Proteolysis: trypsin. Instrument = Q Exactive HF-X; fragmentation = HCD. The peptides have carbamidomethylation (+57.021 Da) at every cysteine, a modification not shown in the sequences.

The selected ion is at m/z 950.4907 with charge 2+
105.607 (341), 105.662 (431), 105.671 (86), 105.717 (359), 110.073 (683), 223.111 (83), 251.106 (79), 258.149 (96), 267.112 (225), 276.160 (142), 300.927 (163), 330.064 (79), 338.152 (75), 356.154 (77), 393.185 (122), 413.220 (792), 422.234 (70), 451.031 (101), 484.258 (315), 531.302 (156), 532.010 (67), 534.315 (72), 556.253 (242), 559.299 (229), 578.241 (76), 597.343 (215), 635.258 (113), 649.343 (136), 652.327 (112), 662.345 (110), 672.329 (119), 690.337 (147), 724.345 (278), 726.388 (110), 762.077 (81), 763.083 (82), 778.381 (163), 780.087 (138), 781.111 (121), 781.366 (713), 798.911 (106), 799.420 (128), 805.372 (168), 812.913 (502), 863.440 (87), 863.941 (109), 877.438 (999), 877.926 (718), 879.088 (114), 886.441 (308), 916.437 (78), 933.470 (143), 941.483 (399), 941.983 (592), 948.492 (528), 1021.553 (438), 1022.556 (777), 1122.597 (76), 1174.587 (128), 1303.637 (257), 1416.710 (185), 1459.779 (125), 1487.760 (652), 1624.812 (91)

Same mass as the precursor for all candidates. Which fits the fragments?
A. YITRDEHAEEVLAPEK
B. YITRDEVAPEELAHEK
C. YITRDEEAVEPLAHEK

Candidate B, YITRDEVAPEELAHEK. Matched b and y ions stand at 7 for A, 15 for B and 13 for C.

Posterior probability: 99%
Ions assigned:
276.16,y_2
413.22,y_3
484.26,y_4
597.34,y_5
726.39,y_6
1122.60,y_10
534.32,b_4
649.34,b_5
778.38,b_6
948.49,b_8
1174.59,b_10
1303.64,b_11
652.33,b_11 2+
1416.71,b_12
1487.76,b_13
1624.81,b_14
812.91,b_14 2+
258.15,y_2-H2O
941.48,parent-H2O 2+
941.98,parent-NH3 2+
267.11,internal HE
338.15,internal AHE
110.07,immonium H